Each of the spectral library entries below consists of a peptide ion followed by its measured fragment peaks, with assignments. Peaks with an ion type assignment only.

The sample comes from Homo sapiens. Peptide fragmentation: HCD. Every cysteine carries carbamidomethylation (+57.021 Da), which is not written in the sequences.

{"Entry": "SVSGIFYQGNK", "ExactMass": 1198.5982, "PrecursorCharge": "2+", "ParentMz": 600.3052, "mass": [84.045, 84.081, 86.097, 87.056, 101.071, 120.081, 129.102, 130.086, 136.075, 147.112, 159.112, 187.107, 244.128, 258.144, 261.156, 313.150, 318.177, 429.207, 446.235, 609.298, 756.363, 869.444, 926.474, 1013.502], "height": [58, 171, 791, 71, 97, 238, 362, 99, 165, 171, 999, 360, 48, 106, 95, 75, 117, 54, 78, 123, 287, 39, 86, 345], "annotation": ["immonium Q-NH3", "immonium K-NH3", "immonium L/I", "immonium N", "immonium Q", "immonium F", "y(1)-H2O", "y(1)-NH3", "immonium Y", "y(1)", "a(2)", "b(2)", "y(2)-NH3", "int SGI", "y(2)", "b(4)-H2O", "y(3)", "y(4)-NH3", "y(4)", "y(5)", "y(6)", "y(7)", "y(8)", "y(9)"]}
Estimated confidence: near certain